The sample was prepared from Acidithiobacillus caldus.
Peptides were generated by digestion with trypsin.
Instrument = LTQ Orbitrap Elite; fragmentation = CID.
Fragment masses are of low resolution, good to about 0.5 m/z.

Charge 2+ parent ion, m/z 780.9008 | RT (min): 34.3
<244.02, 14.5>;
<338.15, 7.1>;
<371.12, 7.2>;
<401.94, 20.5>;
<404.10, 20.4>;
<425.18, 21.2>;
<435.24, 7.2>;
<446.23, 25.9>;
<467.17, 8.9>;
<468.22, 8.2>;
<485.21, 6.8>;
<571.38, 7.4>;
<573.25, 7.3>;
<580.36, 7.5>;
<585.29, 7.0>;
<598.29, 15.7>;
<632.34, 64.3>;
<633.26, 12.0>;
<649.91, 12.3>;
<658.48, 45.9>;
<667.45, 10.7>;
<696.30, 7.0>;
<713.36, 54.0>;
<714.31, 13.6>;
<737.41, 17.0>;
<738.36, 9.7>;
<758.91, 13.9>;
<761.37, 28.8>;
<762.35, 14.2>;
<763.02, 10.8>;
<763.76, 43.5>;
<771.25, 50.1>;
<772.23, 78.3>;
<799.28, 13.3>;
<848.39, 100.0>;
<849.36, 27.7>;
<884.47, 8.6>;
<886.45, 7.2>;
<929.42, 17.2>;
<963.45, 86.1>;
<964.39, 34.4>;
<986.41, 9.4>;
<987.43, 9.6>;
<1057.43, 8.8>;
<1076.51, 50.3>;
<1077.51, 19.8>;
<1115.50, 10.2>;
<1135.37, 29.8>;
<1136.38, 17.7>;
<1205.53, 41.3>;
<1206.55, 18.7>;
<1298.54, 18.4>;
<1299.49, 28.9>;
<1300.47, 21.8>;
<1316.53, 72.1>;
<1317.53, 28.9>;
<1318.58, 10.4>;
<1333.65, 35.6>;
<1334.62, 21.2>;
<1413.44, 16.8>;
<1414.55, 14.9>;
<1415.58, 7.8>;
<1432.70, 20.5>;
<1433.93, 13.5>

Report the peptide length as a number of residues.
Its length is 14 residues.

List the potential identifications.
KVQELDSEGESLAR (confidence 99%)

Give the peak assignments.
  848.39 y8
  963.45 y9
  772.23 prec-H2O++
  632.34 y6
  713.36 b6
  1076.51 y10
  658.48 b12++ or y12-H2O++
  1205.53 y11
  1333.65 y12
  964.39 y9 isotope
  761.37 y7
  849.36 y8 isotope
  446.23 y4
  425.18 y8++
  1334.62 y12 isotope
  1432.70 y13
  1077.51 y10 isotope
  1206.55 y11 isotope
  1298.54 b12-NH3
  929.42 b8
  598.29 b5
  762.35 y7 isotope
  714.31 b6 isotope
  633.26 y6 isotope
  667.45 y12++
  1115.50 b10
  986.41 b9
  467.17 b4-H2O
  580.36 b5-H2O
  338.15 b3-H2O
  696.30 b6-NH3
  485.21 b4

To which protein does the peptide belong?
Trigger factor (tig, A0A1E7YNJ0), residues 325 to 338; it is shared, with other genes numbering 1.

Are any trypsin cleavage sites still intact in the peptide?
1, namely after K1.

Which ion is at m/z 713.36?
m/z 713.36 is due to b6, that is, the first 6 residues (KVQELD), charge 1+.